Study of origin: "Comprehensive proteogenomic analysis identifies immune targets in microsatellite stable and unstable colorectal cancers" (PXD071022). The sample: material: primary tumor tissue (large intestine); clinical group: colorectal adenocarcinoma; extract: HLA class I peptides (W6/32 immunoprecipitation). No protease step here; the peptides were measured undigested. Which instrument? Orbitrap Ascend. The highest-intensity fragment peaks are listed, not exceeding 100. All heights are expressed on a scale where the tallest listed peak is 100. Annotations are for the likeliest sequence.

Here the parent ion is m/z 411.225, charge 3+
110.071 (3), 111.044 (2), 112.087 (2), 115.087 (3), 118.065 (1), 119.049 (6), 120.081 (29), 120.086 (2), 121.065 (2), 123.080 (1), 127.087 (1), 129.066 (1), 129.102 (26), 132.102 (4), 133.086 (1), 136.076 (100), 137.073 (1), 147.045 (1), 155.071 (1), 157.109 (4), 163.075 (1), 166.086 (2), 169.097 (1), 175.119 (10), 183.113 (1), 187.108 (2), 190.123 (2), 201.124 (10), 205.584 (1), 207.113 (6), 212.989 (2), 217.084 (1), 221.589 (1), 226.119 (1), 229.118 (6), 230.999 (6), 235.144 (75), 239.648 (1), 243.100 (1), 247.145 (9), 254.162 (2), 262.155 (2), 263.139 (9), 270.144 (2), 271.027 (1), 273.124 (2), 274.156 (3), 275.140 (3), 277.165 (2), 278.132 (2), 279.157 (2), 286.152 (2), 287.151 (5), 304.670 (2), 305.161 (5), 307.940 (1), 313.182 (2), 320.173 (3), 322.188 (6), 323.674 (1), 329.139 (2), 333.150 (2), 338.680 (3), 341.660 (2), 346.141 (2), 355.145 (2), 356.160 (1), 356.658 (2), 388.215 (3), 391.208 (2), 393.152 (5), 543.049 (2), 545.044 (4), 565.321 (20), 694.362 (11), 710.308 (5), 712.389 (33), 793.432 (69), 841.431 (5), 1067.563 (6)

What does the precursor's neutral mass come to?
Using (m/z − 1.00728) × 3, the mass is 1230.653 Da.

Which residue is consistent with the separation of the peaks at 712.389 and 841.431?
The match is glutamate (E): gap 129.042, residue mass 129.043.

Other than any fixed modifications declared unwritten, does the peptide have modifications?
Nope.

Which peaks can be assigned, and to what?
{"136.076": "immonium Y", "712.389": "y(5)", "120.081": "immonium F", "322.188": "y(2)", "841.431": "y(6)", "305.161": "y(2)-NH3", "275.140": "b(2)-NH3", "274.156": "b(2)-H2O", "304.670": "y(4)-NH3 2+", "313.182": "y(4) 2+", "391.208": "internal SFR", "112.087": "immonium R-NH3", "166.086": "y(1)", "239.648": "y(3) 2+"}

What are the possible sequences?
KYVESFRRF
Conf.: 99%
Other possibilities: none found

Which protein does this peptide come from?
Histamine N-methyltransferase (HNMT, P50135), residues 14 to 22.